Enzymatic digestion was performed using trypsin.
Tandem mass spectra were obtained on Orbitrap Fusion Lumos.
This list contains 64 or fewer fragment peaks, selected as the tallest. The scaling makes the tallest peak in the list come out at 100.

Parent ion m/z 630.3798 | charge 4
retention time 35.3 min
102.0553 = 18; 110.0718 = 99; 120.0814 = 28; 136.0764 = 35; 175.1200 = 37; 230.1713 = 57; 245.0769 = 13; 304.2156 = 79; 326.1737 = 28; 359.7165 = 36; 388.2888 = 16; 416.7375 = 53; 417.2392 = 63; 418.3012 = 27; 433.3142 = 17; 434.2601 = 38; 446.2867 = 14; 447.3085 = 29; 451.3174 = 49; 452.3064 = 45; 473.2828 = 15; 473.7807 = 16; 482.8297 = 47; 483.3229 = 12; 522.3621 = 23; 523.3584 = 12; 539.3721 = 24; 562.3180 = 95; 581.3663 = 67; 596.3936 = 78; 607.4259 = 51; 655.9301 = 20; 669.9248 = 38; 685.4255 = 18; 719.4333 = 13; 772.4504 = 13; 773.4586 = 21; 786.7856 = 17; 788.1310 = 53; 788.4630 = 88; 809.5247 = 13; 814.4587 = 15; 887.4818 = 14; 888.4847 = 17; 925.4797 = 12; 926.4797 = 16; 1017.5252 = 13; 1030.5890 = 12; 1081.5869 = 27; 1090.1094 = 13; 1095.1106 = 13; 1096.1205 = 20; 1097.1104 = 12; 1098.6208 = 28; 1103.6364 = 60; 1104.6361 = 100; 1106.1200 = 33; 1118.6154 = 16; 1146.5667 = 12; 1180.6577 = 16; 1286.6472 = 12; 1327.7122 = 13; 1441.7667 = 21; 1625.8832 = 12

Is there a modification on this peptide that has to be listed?
Yes, list a TMTpro tag on the N-terminus, a TMTpro tag on K1 and a TMTpro tag on K13.

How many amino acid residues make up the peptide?
The peptide is 14 residues long.

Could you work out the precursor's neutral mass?
It comes to 2517.490 Da, via (m/z − 1.00728) × 4.

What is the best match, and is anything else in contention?
(+304.21)-K(+304.21)GVAINFVTEEDK(+304.21)R, very high

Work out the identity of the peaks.
102.0553 (immonium E), 120.0814 (immonium F), 175.1200 (y1), 304.2156 (y2 2+), 417.2392 (y4-H2O 2+), 447.3085 (b3 2+), 482.8297 (b4 2+), 539.3721 (b5 2+), 596.3936 (b6 2+), 607.4259 (y2), 669.9248 (b7 2+), 1081.5869 (y6), 1180.6577 (y7), 1327.7122 (y8), 1441.7667 (y9), 1625.8832 (y11)

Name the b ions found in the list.
b3, b4, b5, b6 and b7.

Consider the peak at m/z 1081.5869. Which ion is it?
The identity of the m/z 1081.5869 peak is y6: the last 6 residues (TEEDKR), charge 1+.

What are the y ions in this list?
y1, y2, y6, y7, y8, y9 and y11.

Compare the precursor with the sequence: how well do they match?
Error +6.5 ppm vs. calculated m/z 630.3757.